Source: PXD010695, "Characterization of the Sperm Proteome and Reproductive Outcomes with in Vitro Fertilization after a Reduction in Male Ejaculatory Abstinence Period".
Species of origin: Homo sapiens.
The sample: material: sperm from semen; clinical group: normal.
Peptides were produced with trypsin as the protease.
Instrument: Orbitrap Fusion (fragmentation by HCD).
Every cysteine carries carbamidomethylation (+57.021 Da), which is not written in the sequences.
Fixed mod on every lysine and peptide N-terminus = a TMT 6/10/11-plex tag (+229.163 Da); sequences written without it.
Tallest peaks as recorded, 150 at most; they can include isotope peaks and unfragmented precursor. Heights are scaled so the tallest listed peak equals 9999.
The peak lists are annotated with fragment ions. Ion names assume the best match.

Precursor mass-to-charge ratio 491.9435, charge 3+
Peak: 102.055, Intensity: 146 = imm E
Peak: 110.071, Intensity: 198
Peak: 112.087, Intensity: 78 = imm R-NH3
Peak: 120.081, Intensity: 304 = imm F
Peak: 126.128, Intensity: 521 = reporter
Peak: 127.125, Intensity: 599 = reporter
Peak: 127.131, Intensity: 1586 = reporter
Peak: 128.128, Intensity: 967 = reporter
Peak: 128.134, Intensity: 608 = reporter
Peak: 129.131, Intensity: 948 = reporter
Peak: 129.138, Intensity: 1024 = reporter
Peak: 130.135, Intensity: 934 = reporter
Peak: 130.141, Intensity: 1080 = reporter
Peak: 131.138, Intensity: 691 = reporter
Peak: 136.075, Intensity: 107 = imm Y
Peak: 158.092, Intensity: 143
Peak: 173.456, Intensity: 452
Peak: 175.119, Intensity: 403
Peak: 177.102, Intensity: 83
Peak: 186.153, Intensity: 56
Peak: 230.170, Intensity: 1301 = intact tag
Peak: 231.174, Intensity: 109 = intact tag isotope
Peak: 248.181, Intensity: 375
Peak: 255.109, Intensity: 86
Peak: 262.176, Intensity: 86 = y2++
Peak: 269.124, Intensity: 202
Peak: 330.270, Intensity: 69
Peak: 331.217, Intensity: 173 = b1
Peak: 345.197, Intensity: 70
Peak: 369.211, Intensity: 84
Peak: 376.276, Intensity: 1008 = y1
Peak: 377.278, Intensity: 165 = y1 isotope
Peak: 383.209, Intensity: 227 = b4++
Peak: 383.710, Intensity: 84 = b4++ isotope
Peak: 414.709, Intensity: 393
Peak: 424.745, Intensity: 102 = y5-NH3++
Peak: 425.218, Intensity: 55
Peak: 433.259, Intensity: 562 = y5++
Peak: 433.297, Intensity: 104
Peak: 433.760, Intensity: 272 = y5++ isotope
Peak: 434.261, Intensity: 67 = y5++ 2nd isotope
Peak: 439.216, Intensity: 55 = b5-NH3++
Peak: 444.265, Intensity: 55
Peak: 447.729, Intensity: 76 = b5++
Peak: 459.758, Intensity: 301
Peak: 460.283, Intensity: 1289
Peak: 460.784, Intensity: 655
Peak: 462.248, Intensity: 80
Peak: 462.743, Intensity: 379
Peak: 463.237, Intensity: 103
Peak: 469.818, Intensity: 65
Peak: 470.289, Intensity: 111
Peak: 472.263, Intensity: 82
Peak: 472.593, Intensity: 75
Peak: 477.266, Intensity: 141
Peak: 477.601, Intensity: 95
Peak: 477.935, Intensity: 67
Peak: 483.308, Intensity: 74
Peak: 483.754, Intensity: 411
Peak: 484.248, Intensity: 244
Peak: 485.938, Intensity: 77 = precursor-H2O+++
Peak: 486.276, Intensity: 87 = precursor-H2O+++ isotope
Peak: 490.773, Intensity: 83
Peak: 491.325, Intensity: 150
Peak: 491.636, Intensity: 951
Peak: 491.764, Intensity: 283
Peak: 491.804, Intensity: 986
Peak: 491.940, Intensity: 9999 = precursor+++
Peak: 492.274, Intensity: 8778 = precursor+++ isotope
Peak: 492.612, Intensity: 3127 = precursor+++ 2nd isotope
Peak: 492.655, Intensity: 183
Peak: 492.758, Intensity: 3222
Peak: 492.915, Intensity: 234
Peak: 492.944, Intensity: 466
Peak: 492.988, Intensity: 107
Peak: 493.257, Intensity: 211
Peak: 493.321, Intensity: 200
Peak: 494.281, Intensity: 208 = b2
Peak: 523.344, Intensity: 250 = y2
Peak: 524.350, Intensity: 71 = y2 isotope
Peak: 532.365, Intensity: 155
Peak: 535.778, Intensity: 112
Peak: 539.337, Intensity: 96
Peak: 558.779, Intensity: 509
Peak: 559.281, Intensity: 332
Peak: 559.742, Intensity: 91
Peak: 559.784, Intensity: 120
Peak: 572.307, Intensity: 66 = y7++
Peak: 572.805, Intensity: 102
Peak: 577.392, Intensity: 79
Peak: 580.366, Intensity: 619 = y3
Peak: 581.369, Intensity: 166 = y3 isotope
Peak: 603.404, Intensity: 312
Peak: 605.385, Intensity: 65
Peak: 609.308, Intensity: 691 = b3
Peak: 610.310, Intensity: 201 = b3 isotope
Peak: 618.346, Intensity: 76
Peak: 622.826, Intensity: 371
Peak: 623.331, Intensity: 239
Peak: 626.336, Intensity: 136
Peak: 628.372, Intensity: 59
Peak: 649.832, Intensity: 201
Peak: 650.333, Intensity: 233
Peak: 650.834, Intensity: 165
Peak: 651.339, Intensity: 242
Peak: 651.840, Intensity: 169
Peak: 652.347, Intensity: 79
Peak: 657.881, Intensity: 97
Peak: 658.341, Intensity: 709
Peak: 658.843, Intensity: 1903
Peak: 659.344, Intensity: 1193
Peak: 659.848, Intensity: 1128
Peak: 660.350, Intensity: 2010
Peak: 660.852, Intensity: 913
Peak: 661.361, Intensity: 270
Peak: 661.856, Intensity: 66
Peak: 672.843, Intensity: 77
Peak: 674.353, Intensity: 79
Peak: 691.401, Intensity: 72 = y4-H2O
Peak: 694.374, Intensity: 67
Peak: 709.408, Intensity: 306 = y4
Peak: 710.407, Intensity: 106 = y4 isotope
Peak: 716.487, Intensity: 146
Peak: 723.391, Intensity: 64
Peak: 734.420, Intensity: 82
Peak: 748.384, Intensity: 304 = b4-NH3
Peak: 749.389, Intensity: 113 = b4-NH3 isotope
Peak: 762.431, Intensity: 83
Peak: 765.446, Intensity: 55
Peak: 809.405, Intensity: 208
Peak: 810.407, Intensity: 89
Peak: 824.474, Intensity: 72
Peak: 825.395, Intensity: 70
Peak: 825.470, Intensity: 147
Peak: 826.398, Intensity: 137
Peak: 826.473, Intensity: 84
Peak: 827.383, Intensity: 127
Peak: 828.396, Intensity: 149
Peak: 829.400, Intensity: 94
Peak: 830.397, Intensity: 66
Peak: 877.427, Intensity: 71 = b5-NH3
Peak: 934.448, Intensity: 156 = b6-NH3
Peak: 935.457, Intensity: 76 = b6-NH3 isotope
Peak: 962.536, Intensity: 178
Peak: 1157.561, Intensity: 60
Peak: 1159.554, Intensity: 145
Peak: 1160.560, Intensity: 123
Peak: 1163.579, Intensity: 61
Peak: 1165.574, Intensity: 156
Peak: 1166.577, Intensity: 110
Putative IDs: {"TYDREGFK": "very high, 99%"}
Modifications: only the fixed ones
Mass error: +3.9 ppm
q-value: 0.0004
Residues the ladder does not order: none